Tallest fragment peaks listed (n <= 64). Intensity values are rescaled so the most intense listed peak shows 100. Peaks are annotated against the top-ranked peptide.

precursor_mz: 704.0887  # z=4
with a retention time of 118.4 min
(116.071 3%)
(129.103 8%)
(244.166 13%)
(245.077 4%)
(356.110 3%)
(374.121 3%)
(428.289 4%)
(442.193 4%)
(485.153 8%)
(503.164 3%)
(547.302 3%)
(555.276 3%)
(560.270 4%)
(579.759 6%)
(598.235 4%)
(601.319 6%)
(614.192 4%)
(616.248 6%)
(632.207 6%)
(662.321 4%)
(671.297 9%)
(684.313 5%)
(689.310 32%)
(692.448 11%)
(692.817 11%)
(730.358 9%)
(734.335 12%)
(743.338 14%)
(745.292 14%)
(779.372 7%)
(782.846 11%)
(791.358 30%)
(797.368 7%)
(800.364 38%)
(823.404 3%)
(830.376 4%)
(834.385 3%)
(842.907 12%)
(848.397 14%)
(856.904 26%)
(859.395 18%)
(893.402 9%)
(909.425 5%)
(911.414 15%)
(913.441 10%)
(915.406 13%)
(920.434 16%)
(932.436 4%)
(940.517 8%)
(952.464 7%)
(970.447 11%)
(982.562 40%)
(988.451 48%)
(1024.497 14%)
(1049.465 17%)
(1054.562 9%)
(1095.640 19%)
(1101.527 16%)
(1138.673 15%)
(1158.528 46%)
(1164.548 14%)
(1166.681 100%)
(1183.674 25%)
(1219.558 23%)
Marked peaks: 116.071 is y1 +P, 244.166 is y2 +K, 601.319 is y5 +DEL, 730.358 is y6 +E, 859.395 is y7 +E, 988.451 is y8 +E, 1101.527 is y9 +L, 560.270 is b6, 689.310 is b7 +E, 915.406 is b9 +PE, 1158.528 is b11 +KD, 579.759 is b11²⁺, 692.817 is b13²⁺ +PE, 743.338 is b14²⁺ +T, 800.364 is b15²⁺ +N, 856.904 is b16²⁺ +L, 913.441 is b17²⁺ +L, 970.447 is y8-H2O, 671.297 is b7-H2O, 684.313 is b13-NH3²⁺, 734.335 is b14-H2O²⁺, 791.358 is b15-H2O²⁺, 848.397 is b16-NH3²⁺, 245.077 is internal-ED, 356.110 is internal-EED-H2O, 374.121 is internal-EED, 442.193 is internal-PETN, 503.164 is internal-EEED, 555.276 is internal-PETNL
Leading candidate: KTDAGSEPEKDPETNLLEEEDELKP, probability 0.99
Theoretical neutral mass: 2812.3138 Da | Error: +4.2 ppm | Backbone bonds with an ion: 14 of 24 | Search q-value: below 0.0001 | Precursor neutral mass: 2812.326 Da

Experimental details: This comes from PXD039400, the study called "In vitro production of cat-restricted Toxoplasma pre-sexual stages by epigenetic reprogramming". The study covers Homo sapiens and Toxoplasma gondii RH. Experimental condition: strain: RH AP2XII-1 mAID / AP2XI-2 mAID; material: infected human foreskin fibroblast cells; genotype: AP2XII-1 and AP2XI-2 conditional double knockdown (auxin-inducible degron); treatment: indole-3-acetic acid (AP2 depletion); time: 48 h; medium: DMEM with 10% fetal bovine serum. Protein cleavage by trypsin. Spectrometer: Q Exactive HF.